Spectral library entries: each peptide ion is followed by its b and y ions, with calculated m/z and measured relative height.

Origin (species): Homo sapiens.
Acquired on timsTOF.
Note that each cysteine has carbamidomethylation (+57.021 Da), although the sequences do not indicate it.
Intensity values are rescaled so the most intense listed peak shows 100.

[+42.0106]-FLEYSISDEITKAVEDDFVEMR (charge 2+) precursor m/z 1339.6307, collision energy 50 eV
795.392 100 b6
1139.504 60 y9
1210.541 58 y10
1239.578 42 b10
1338.636 84 y11
1340.626 42 b11

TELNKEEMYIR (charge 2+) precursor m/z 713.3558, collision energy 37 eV
231.098 52 b2
288.203 65 y2
344.182 77 b3
451.266 46 y3
458.225 96 b4
582.307 50 y4
711.349 100 y5
715.362 73 b6
840.392 65 y6
844.405 38 b7
968.487 36 y7
1082.530 59 y8
1138.509 30 b9
1195.614 35 y9
1251.593 35 b10

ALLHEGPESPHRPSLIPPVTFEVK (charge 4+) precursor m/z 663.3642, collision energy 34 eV
246.181 44 y2
410.234 33 y7^2+
435.271 22 b4
458.761 72 y8^2+
522.292 44 y4
564.314 44 b5
571.845 32 y10^2+
615.361 18 y11^2+
621.336 36 b6
623.340 38 y5
662.841 22 b12^2+
711.368 24 b13^2+
722.408 21 y6
754.884 22 b14^2+
811.426 88 b15^2+
819.461 78 y7
847.431 17 b8
858.993 33 y15^2+
867.968 100 b16^2+
916.494 30 b17^2+
916.514 34 y8
934.463 35 b9
1014.555 28 b19^2+
1015.557 22 y18^2+
1031.516 38 b10
1044.068 17 y19^2+
1168.575 22 b11

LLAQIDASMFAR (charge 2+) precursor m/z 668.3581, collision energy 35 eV
227.175 82 b2
611.297 100 y5
654.382 42 b6
682.334 71 y6
797.361 49 y7
812.451 35 b8
910.445 37 y8
943.492 68 b9
1038.504 34 y9
1090.560 80 b10
1109.541 25 y10
1222.625 31 y11

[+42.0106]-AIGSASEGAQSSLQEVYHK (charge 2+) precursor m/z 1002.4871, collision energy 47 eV
284.172 42 y2
371.193 68 b4
442.230 39 b5
447.235 97 y3
546.303 83 y4
658.304 100 b7
715.326 73 b8
786.363 58 b9
803.405 39 y6
914.421 57 b10
916.489 70 y7
1003.521 55 y8
1090.553 46 y9
1218.611 67 y10
1346.670 48 y12
1475.713 52 y13

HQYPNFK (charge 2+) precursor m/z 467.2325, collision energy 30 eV
266.125 100 b2
294.181 71 y2
408.224 39 y3
429.188 88 b3
505.277 99 y4
640.284 71 b5
668.340 53 y5
787.352 49 b6
796.399 48 y6

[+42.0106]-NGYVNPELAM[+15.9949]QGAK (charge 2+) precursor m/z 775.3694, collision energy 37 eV
590.257 31 b5
621.302 80 y6
687.310 100 b6
734.387 31 y7
816.352 43 b7
863.429 85 y8
929.436 32 b8
960.482 35 y9
1074.525 76 y10
1147.509 48 b10
1173.593 29 y11
1332.589 52 b12

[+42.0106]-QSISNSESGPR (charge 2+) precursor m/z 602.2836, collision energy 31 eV
416.225 67 y4
545.268 83 y5
632.300 70 y6
746.343 96 y7
833.375 100 y8
946.459 50 y9
1033.491 76 y10

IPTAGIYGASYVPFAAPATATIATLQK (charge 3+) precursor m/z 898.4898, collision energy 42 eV
383.229 26 b4
440.250 23 b5
489.303 11 y4
553.334 12 b6
557.827 29 y11^2+
560.340 26 y5
593.346 31 y12^2+
673.424 14 y6
716.398 13 b7
750.925 9 y15^2+
773.419 21 b8
774.472 12 y7
800.459 22 y16^2+
844.456 16 b9
845.509 15 y8
931.488 17 b10
946.557 19 y9
1017.594 14 y10
1094.552 21 b11
1114.647 100 y11
1185.684 17 y12
1193.620 28 b12
1256.721 16 y13
1290.673 14 b13
1290.689 5 y26^2+
1500.842 12 y15
1579.816 14 b16

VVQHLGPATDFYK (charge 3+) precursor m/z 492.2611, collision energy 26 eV
457.245 33 y3
464.262 30 b4
572.271 23 y4
574.790 41 y10^2+
577.346 48 b5
634.367 27 b6
638.820 80 y11^2+
673.319 38 y5
688.354 100 y12^2+
744.356 37 y6
802.457 27 b8
841.409 22 y7
898.430 27 y8
1011.515 20 y9

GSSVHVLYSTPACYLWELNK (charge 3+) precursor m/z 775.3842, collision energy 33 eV
261.156 17 y2
340.690 19 b7^2+
374.240 14 y3
401.727 9 y6^2+
422.222 24 b8^2+
465.738 7 b9^2+
468.220 9 b5
483.258 9 y7^2+
503.282 50 y4
516.261 23 b10^2+
563.273 21 y8^2+
564.788 32 b11^2+
567.289 35 b6
600.306 29 b12^2+
647.318 100 y10^2+
680.322 22 b13^2+
680.373 25 b7
689.362 68 y5
697.842 19 y11^2+
741.358 15 y12^2+
761.853 7 b14^2+
802.446 32 y6
818.395 10 b15^2+
822.890 8 y13^2+
843.436 20 b8
911.435 14 b16^2+
930.468 9 b9
965.509 24 y7
975.956 21 b17^2+
997.496 8 y16^2+
1031.516 28 b10
1032.498 13 b18^2+
1089.520 6 b19^2+
1125.540 35 y8
1196.577 11 y9
1199.605 17 b12
1293.630 8 y10
1359.636 9 b13
1394.677 6 y11
1481.709 4 y12
1522.699 5 b14
1635.784 7 b15

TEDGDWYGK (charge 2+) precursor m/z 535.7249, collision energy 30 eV
346.124 74 b3
367.198 39 y3
553.277 42 y4
668.304 39 y5
704.252 57 b6
725.325 39 y6
840.352 100 y7
969.395 62 y8

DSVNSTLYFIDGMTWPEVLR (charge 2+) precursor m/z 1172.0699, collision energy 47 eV
288.203 73 y2
613.367 61 y5
880.405 41 b8
900.494 100 y7
1031.534 43 y8
1203.583 56 y10
1316.667 34 y11

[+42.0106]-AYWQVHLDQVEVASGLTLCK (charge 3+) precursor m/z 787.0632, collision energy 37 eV
277.118 5 b2
307.143 13 y2
414.195 15 b6^2+
420.228 19 y3
425.229 23 y8^2+
463.198 32 b3
474.763 25 y9^2+
521.275 20 y4
539.284 18 y10^2+
591.256 17 b4
592.280 100 b9^2+
634.359 5 y5
641.814 51 b10^2+
690.325 6 b5
691.381 58 y6
706.336 56 b11^2+
755.870 21 b12^2+
778.413 50 y7
791.388 17 b13^2+
827.383 10 b6
834.904 8 b14^2+
835.433 12 y15^2+
849.450 80 y8
863.415 7 b15^2+
884.967 12 y16^2+
940.468 13 b7
948.518 44 y9
948.996 11 y17^2+
1027.023 16 b18^2+
1042.036 35 y18^2+
1055.495 7 b8
1077.561 9 y10
1176.629 10 y11
1183.553 5 b9
1282.621 33 b10
1304.688 6 y12
1411.664 5 b11
1419.715 11 y13
1581.770 7 b13